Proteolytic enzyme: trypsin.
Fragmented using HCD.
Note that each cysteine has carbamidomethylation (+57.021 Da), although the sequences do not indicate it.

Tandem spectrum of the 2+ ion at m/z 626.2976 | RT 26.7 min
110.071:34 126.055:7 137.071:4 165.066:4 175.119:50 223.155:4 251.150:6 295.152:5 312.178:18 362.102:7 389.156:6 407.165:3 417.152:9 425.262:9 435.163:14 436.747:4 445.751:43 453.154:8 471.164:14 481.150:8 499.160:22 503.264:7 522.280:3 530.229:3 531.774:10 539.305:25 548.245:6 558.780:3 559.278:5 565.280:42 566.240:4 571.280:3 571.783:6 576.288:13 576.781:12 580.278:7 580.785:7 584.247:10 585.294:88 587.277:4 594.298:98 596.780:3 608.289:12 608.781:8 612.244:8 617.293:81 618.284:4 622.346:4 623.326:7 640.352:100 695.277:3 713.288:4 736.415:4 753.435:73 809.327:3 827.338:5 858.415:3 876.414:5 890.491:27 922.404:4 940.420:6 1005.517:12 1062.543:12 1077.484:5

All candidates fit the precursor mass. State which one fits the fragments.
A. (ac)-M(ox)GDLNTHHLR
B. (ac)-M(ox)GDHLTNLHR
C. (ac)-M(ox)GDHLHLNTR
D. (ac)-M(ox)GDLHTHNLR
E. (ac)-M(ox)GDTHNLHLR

B, (ac)-M(ox)GDHLTNLHR. Matching b and y ions: 11 for A, 19 for B, 13 for C, 13 for D and 11 for E.

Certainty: confident
Peak assignments: 110.071 imm H, 175.119 y1+, 223.155 int. HL-CO, 251.150 int. HL, 295.152 y2-NH3+, 312.178 y2+, 362.102 b3+, 425.262 y3+, 435.163 b4-CH4SO+, 436.747 y7-H2O++, 445.751 y7++, 471.164 a4+, 481.150 b4-H2O+, 499.160 b4+, 503.264 y8++, 522.280 y4-NH3+, 531.774 y9++, 539.305 y4+, 548.245 b5-CH4SO+, 584.247 a5+, 594.298 prec-CH4SO++, 612.244 b5+, 617.293 prec-H2O++, 622.346 y5-H2O+, 623.326 y5-NH3+, 640.352 y5+, 695.277 b6-H2O+, 713.288 b6+, 736.415 y6-NH3+, 753.435 y6+, 809.327 b7-H2O+, 827.338 b7+, 876.414 b8-CH4SO+, 890.491 y7+, 922.404 b8-H2O+, 940.420 b8+, 1005.517 y8+, 1062.543 y9+, 1077.484 b9+